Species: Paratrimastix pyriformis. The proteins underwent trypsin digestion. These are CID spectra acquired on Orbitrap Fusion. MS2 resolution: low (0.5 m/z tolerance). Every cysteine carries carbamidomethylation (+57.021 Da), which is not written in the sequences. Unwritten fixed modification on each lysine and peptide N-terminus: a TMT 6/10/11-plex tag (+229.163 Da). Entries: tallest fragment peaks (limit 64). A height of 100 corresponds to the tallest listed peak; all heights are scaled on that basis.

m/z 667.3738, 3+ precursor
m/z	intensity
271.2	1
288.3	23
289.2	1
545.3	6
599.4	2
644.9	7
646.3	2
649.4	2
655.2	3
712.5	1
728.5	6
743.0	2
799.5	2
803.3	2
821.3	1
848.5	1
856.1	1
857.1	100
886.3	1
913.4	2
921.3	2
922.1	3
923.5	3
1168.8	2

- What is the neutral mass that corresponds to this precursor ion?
  1999.100 Da. Working: subtract the proton mass 1.00728 from the m/z, then multiply by 3.

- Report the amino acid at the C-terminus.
  R (arginine).

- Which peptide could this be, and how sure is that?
  EADEEQKPVIDLR
ID confidence: very strong, 99%

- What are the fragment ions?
  288.3 (y2); 712.5 (y6); 728.5 (y10^2); 545.3 (b3); 644.9 (b7^2); 743.0 (b9^2); 857.1 (b11^2)

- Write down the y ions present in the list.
  y2, y6 and y10.